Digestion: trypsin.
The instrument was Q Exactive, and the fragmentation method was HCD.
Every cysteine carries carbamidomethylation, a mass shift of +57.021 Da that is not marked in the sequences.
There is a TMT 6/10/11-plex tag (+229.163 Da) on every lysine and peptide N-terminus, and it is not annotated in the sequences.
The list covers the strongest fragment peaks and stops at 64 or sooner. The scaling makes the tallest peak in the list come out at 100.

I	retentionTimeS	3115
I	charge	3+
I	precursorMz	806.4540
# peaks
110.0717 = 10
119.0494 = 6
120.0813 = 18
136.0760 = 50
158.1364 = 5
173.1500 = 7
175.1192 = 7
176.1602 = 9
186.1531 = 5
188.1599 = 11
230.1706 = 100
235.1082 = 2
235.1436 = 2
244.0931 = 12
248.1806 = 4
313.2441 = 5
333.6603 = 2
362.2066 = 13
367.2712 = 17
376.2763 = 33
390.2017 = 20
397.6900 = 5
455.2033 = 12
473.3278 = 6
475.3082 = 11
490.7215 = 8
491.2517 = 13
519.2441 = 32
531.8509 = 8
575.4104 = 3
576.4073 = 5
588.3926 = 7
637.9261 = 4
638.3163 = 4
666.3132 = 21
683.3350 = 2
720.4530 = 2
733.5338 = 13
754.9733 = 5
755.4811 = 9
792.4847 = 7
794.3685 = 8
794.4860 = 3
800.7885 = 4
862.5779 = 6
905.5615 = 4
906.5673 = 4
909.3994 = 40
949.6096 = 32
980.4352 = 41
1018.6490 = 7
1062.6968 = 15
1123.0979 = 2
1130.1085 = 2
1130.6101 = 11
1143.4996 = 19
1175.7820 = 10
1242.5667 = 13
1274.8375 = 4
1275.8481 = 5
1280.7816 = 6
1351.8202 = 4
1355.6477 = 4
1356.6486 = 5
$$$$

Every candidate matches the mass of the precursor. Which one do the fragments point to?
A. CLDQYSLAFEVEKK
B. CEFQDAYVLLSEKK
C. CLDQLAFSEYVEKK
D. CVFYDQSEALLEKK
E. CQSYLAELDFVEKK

Select B (CEFQDAYVLLSEKK). Compare the matched b and y ions: 5 for A, 22 for B, 5 for C, 5 for D and 5 for E.

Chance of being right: 0.99
Fragment annotation:
ion	m/z
Imm-F	120.08
Imm-Y	136.08
whole tag	230.17
int. AY	235.11
int. QD	244.09
a1	362.21
y2(2+)	367.27
y1	376.28
b1	390.20
y4(2+)	475.31
a2	491.25
b2	519.24
y5(2+)	531.85
y6(2+)	588.39
y7(2+)	637.93
a3	638.32
b3	666.31
y2	733.53
y9(2+)	754.97
y9(2+) iso1	755.48
b4	794.37
y3	862.58
b5	909.40
y4	949.61
b6	980.44
y5	1062.70
b7	1143.50
y6	1175.78
b8	1242.57
y7	1274.84
y7 iso1	1275.85
b9	1355.65
b9 iso1	1356.65